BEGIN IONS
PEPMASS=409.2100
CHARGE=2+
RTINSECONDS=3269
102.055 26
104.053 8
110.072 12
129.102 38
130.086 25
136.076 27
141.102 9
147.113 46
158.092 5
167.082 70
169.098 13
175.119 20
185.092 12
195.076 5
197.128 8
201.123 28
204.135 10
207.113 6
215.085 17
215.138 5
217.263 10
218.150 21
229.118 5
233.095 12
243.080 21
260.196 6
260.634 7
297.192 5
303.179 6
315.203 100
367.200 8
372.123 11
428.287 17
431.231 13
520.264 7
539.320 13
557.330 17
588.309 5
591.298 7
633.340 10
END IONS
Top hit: EMELPAK
How sure: confident
Next best: none found
PTMs: none
Chemical formula: C35H60N8O12S
Precursor mass error: +0.4 ppm
Bond coverage: 5 of 6
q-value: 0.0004
From protein: Plectin (PLEC, Q15149)
Organism: Homo sapiens
Order not shown by the fragments: E1-M2
Identified fragments:
315.20  y3
147.11  y1
129.10  y1-H2O
201.12  y2-NH3
102.06  a1
130.09  y1-NH3
218.15  y2
243.08  b2-H2O
428.29  y4
557.33  y5
539.32  y5-H2O
169.10  internal PA
233.10  a2
372.12  b3-H2O
141.10  internal PA-CO
104.05  immonium M
297.19  y3-H2O

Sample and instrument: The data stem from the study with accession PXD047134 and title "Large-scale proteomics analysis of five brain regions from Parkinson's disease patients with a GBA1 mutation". Derived from Homo sapiens. Experimental condition: material: brain tissue; clinical group: control. Digest: trypsin. These are HCD spectra acquired on Q Exactive HF.